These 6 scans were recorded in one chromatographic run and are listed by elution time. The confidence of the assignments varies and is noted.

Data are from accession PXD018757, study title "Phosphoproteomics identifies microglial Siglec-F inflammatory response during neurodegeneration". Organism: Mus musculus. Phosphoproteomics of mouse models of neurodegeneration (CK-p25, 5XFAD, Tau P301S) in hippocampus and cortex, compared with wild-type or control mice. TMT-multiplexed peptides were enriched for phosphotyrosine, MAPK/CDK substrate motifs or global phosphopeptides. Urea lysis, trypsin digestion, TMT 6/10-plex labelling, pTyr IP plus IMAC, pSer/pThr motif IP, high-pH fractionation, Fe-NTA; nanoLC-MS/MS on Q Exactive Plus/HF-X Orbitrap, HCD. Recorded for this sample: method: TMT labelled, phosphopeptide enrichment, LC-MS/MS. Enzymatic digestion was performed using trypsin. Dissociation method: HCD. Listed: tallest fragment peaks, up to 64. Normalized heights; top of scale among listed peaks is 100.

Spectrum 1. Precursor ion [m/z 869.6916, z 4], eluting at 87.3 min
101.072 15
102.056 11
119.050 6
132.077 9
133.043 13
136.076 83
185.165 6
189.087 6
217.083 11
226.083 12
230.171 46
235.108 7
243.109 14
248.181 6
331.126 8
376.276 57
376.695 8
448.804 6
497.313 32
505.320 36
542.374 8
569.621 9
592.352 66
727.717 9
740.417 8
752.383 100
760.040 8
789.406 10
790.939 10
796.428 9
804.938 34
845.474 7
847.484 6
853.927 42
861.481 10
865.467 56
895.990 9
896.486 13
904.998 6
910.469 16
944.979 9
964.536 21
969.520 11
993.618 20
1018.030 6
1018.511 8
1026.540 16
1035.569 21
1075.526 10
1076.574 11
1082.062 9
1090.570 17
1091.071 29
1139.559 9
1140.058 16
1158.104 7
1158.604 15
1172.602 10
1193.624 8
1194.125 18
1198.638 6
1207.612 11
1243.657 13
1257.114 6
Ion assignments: {"376.276": "y1", "505.320": "y2", "592.352": "y3", "752.383": "y4", "376.695": "y4++", "865.467": "y5", "964.536": "y6", "1035.569": "y7", "1198.638": "y8", "542.374": "b2", "789.406": "b12++", "853.927": "b13++", "569.621": "b13+++", "910.469": "b14++", "1018.511": "b16++", "1075.526": "b17++", "1139.559": "b18++", "760.040": "b18+++", "993.618": "b7-H3PO4", "497.313": "b7-H3PO4++", "740.417": "b12-H3PO4++", "804.938": "b13-H3PO4++", "861.481": "b14-H3PO4++", "904.998": "b15-H3PO4++", "944.979": "b15-H2O++", "969.520": "b16-H3PO4++", "1026.540": "b17-H3PO4++", "1090.570": "b18-H3PO4++", "1207.612": "b20-H3PO4++", "189.087": "SE-CO internal", "217.083": "SE internal", "235.108": "YA internal", "243.109": "NQ internal", "331.126": "SEN internal", "101.072": "Q immonium", "102.056": "E immonium", "133.043": "C(cam) immonium", "136.076": "Y immonium", "230.171": "whole tag", "1091.071": "b18-H3PO4++ isotope", "1140.058": "b18++ isotope"}
Putative peptide: [TMT6plex]-RRPVSVS[Phospho]PSSSQEISENQYAVIC[Carbamidomethyl]SEK[TMT6plex] [very likely, 85%] or [TMT6plex]-RRPVS[Phospho]VSPSSSQEISENQYAVIC[Carbamidomethyl]SEK[TMT6plex] [long shot, 10%]
Elemental formula: C138[13C]8H242N39[15N]2O52PS
Intensity explained: 81%
Backbone bonds with an ion: 14 of 25
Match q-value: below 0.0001
Protein match: Syntaxin-binding protein 5 (Stxbp5, Q8K400)

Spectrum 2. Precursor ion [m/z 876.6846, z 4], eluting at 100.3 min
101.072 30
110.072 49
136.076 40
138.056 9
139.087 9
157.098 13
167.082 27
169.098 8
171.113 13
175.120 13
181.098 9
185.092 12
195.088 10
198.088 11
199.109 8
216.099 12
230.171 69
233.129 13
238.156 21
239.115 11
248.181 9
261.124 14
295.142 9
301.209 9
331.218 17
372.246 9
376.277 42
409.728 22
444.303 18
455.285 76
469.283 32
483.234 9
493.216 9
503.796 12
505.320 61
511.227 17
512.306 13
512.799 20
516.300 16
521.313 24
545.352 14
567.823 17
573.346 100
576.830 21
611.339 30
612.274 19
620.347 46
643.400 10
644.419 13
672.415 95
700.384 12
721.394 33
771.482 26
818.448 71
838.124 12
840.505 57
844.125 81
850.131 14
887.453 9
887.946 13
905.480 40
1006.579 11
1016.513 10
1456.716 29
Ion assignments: {"376.277": "y1", "505.320": "y2", "620.347": "y3", "721.394": "y4", "818.448": "y5", "409.728": "y5++", "905.480": "y6", "1456.716": "y10", "331.218": "b1", "444.303": "b2", "573.346": "b3", "672.415": "b4", "771.482": "b5", "1016.513": "y7-NH3", "840.505": "b6-H3PO4", "545.352": "a3", "644.419": "a4", "157.098": "PS-CO internal", "167.082": "PS-H2O internal", "171.113": "TP-CO internal", "181.098": "TP-H2O internal", "185.092": "PS internal", "195.088": "GH internal", "198.088": "SQ-H2O internal", "199.109": "TP internal", "216.099": "SQ internal", "233.129": "PY-CO internal", "239.115": "HT internal", "261.124": "PY internal", "101.072": "Q immonium", "110.072": "H immonium", "136.076": "Y immonium", "230.171": "whole tag"}
Putative peptide: [TMT6plex]-TLEVVS[Phospho]PSQSVTGSAGHTPYYQSPTDEK[TMT6plex] [very likely, 90%]
Elemental formula: C144[13C]8H238N35[15N]2O55P
Intensity explained: 64%
Backbone bonds with an ion: 12 of 27
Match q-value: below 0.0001
Protein match: Microtubule-associated protein 1B (Map1b, P14873)

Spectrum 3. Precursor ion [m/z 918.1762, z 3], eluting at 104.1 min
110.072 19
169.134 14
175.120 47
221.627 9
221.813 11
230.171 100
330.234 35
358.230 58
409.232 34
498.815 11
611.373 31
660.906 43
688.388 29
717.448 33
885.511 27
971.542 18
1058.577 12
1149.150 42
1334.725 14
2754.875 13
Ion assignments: {"175.120": "y1", "409.232": "y3", "358.230": "b1", "498.815": "b5++", "611.373": "b7++", "660.906": "b8++", "717.448": "b9++", "688.388": "y6-H3PO4", "971.542": "y9-H3PO4", "1058.577": "y10-H3PO4", "1334.725": "y12-H3PO4", "1149.150": "y19-H3PO4++", "330.234": "a1", "885.511": "parent-H3PO4+++", "110.072": "H immonium", "230.171": "whole tag"}
Putative peptide: [TMT6plex]-QPPK[TMT6plex]SPQVLYSPVSPLS[Phospho]PHR [near certain, 98%]
Elemental formula: C117[13C]8H201N30[15N]2O35P
Intensity explained: 92%
Backbone bonds with an ion: 7 of 19
Protein match: Protein bassoon (Bsn, O88737)

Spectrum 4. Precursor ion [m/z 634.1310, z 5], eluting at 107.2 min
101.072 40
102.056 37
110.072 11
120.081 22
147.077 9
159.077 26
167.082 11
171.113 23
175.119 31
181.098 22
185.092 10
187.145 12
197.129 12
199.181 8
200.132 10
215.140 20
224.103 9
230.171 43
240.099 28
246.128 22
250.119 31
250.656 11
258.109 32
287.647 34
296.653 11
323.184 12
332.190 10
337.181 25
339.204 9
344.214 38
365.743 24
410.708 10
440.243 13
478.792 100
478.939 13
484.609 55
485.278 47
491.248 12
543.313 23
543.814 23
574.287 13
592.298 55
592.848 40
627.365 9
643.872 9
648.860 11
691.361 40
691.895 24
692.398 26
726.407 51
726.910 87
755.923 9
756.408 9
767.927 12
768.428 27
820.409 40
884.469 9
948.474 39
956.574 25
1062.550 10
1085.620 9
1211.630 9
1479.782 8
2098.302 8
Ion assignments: {"175.119": "y1", "365.743": "y4++", "956.574": "y6", "478.792": "y6++", "1085.620": "y7", "543.313": "y7++", "592.848": "y8++", "691.895": "y10++", "344.214": "b1", "491.248": "b2", "592.298": "b3", "691.361": "b4", "820.409": "b5", "948.474": "b6", "726.407": "y11-H3PO4++", "574.287": "b3-H2O", "627.365": "b4-CH4SO", "756.408": "b5-CH4SO", "884.469": "b6-CH4SO", "101.072": "Q immonium", "102.056": "E immonium", "230.171": "whole tag", "543.814": "y7++ isotope", "692.398": "y10++ isotope", "726.910": "y11-H3PO4++ isotope"}
Putative peptide: [TMT6plex]-NM[Oxidation]TVEQLLTGSPTS[Phospho]PTVEPEK[TMT6plex]PTR [very likely, 85%] or [TMT6plex]-NM[Oxidation]TVEQLLTGS[Phospho]PTSPTVEPEK[TMT6plex]PTR [long shot, 10%]
Elemental formula: C127[13C]8H227N32[15N]2O48PS
Intensity explained: 56%
Backbone bonds with an ion: 12 of 23
Protein match: (E3-independent) E2 ubiquitin-conjugating enzyme UBE2O (Ube2o, Q6ZPJ3)

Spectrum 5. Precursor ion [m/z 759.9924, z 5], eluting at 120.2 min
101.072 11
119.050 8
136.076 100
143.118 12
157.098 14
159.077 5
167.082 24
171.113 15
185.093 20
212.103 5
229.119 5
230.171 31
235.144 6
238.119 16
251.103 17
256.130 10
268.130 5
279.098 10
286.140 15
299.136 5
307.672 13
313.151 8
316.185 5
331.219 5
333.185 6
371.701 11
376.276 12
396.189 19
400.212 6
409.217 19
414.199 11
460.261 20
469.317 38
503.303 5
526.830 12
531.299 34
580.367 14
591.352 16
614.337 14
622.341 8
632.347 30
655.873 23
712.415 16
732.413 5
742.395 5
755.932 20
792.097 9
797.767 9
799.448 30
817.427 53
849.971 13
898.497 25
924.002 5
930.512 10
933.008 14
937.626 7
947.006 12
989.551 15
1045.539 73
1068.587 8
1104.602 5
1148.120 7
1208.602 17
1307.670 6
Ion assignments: {"376.276": "y1", "580.367": "y3", "937.626": "y4", "469.317": "y4++", "526.830": "y5++", "591.352": "y6++", "655.873": "y7++", "712.415": "y8++", "755.932": "y9++", "799.448": "y10++", "849.971": "y11++", "898.497": "y12++", "331.219": "b1", "460.261": "b2", "531.299": "b3", "632.347": "b4", "817.427": "b6", "930.512": "b7", "1045.539": "b8", "1208.602": "b9", "1307.670": "b10", "933.008": "y13-H3PO4++", "989.551": "y14-H3PO4++", "1068.587": "y16-H3PO4++", "614.337": "b4-H2O", "742.395": "b5-H2O", "503.303": "a3", "143.118": "GL-CO internal", "157.098": "PS-CO internal", "159.077": "SA internal", "167.082": "PS-H2O internal", "171.113": "GL internal", "185.093": "PS internal", "229.119": "LD internal", "238.119": "PSA-H2O internal", "251.103": "DY-CO internal", "256.130": "PSA internal", "279.098": "DY internal", "286.140": "GLD internal", "313.151": "PSAG internal", "414.199": "QGLD internal", "101.072": "Q immonium", "136.076": "Y immonium", "230.171": "whole tag"}
Putative peptide: [TMT6plex]-TEATQGLDYVPSAGTIS[Phospho]PTSSLEEDK[TMT6plex]GFK[TMT6plex] [near certain, 98%]
Elemental formula: C155[13C]12H267N35[15N]3O59P
Intensity explained: 84%
Backbone bonds with an ion: 20 of 28
Protein match: Microtubule-associated protein 1A (Map1a, Q9QYR6)

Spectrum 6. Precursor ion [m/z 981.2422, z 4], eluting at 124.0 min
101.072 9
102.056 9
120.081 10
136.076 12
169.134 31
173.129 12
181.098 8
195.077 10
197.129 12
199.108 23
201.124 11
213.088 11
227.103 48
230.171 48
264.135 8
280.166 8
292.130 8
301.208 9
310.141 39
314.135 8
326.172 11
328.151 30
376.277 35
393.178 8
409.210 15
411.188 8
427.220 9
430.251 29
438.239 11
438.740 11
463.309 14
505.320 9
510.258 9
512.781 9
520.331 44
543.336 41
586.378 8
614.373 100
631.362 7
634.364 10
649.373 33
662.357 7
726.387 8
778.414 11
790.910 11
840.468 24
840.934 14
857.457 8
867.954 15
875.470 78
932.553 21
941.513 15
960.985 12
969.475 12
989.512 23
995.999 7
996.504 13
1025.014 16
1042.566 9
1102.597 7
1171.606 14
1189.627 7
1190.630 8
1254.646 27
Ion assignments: {"376.277": "y1", "463.309": "y2", "520.331": "y3", "649.373": "y4", "778.414": "y5", "875.470": "y6", "438.239": "y6++", "989.512": "y7", "1102.597": "y8", "1189.627": "y9", "301.208": "b1", "430.251": "b2", "543.336": "b3", "614.373": "b4", "840.468": "b6", "941.513": "b7", "1042.566": "b8", "1171.606": "b9", "631.362": "y4-H2O", "857.457": "y6-H2O", "1254.646": "b10-H3PO4", "586.378": "a4", "169.134": "PV-CO internal", "173.129": "TV-CO internal", "181.098": "TP-H2O internal", "197.129": "PV internal", "199.108": "TP internal", "201.124": "TV internal", "227.103": "PE internal", "310.141": "PET-H2O internal", "326.172": "PVE internal", "328.151": "PET internal", "427.220": "PVET internal", "101.072": "Q immonium", "102.056": "E immonium", "230.171": "whole tag", "438.740": "y6++ isotope", "1190.630": "y9 isotope"}
Putative peptide: [TMT6plex]-AELAPETTET[Phospho]PVETPETVQATDLSLNPEEGSK[TMT6plex] [likely, 75%] or [TMT6plex]-AELAPETTETPVET[Phospho]PETVQATDLSLNPEEGSK[TMT6plex] [long shot, 20%]
Protein match: Proline-rich transmembrane protein 2 (Prrt2, E9PUL5)